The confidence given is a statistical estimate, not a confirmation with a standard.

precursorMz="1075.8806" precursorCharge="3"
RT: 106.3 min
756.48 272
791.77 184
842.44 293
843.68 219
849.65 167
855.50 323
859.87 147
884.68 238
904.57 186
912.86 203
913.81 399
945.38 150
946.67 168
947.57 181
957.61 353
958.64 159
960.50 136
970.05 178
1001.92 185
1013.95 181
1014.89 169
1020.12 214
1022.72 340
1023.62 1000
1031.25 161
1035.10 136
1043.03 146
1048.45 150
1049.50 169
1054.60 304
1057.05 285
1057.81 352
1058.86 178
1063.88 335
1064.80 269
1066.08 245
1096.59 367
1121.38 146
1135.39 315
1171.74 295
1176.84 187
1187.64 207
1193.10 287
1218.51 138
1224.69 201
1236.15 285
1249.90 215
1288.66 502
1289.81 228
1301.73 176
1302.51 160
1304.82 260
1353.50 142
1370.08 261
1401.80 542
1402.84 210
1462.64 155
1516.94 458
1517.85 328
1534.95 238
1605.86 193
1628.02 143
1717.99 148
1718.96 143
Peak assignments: 842.44 -> y7, 957.61 -> y8 +D, 1187.64 -> y10 +DD, 1288.66 -> y11 +T, 1401.80 -> y12 +L, 1516.94 -> y13 +D, 1001.92 -> y17^2, 1171.74 -> y20^2 +PDK, 1236.15 -> y21^2 +K, 756.48 -> b6, 884.68 -> b7 +K, 1096.59 -> b9 +PD, 1224.69 -> b10 +K, 791.77 -> b13^2 +PFI, 855.50 -> b14^2 +K, 1020.12 -> b17^2 +DLT, 1135.39 -> b19^2 +DD, 1462.64 -> b25^2, 1370.08 -> y23^2 or b23^2, 958.64 -> y8 isotope, 1289.81 -> y11 isotope, 1402.84 -> y12 isotope, 1517.85 -> y13 isotope
Suggested sequence: VC[+57.0215]LDHMKPDKPFIKDLTDDDLIEAIQR
How sure: 99%
Modifications: carbamidomethylation on C2
Formula: C141H229N37O45S2
Calculated monoisotopic mass: 3224.6210 Da
Mass error: -0.3 ppm
Bonds covered: 12 of 26
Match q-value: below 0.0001
Protein: UPF0637 protein NWMN_0972 (NWMN_0972, A6QFW2)
Location: 133-159
Organism: Staphylococcus aureus
Residues the ladder does not order: V1-M6, P8-D9, P11-I13, L21-I25, Q26-R27

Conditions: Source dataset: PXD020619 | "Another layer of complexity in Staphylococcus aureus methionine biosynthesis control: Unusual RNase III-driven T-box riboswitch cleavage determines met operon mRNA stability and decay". Sample from Staphylococcus aureus subsp. aureus str. Newman. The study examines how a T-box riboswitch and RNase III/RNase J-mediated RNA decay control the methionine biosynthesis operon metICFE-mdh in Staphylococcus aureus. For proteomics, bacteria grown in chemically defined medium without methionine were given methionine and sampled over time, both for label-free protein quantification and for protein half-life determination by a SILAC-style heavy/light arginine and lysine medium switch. The sample: strain: Newman; material: cells; medium: chemically defined medium without methionine; treatment: methionine addition after methionine deprivation; dose: 10 mM methionine; time: 240 min after methionine addition; method: Orbitrap Elite, label-free. For digestion, trypsin was used. Fragmentation was carried out by CID. Expect fragment mass errors of up to 0.5 m/z.